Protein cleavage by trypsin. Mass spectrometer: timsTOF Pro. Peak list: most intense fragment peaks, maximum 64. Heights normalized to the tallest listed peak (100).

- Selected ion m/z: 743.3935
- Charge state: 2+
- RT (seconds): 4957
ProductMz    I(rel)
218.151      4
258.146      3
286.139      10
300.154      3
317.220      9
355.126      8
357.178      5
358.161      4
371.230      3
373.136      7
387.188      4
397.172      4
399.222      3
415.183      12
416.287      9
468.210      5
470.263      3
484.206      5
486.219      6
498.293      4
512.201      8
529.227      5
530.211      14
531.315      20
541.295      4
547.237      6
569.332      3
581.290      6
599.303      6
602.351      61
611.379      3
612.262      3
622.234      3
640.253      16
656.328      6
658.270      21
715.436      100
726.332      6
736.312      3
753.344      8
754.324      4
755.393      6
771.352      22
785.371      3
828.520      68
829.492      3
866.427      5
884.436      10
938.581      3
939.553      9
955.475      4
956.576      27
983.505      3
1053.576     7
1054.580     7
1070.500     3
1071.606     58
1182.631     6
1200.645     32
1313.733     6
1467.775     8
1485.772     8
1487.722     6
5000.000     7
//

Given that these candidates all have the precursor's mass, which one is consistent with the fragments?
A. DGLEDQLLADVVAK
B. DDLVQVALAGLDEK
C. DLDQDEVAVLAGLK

It's A: DGLEDQLLADVVAK.

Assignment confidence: very strong
Ion assignments:
218.151 y2
258.146 a3
286.139 b3
300.154 internal GLE
317.220 y3
355.126 internal EDQ-H2O
357.178 internal DQL
358.161 internal LED
373.136 internal EDQ
387.188 a4
397.172 b4-H2O
399.222 internal LADV
415.183 b4
416.287 y4
470.263 internal DQLL
486.219 internal LEDQ
512.201 b5-H2O
530.211 b5
531.315 y5
602.351 y6
640.253 b6-H2O
658.270 b6
715.436 y7
753.344 b7-H2O
754.324 b7-NH3
771.352 b7
828.520 y8
866.427 b8-H2O
884.436 b8
939.553 y9-NH3
955.475 b9
956.576 y9
1054.580 y10-NH3
1070.500 b10
1071.606 y10
1182.631 y11-H2O
1200.645 y11
1313.733 y12
1485.772 precursor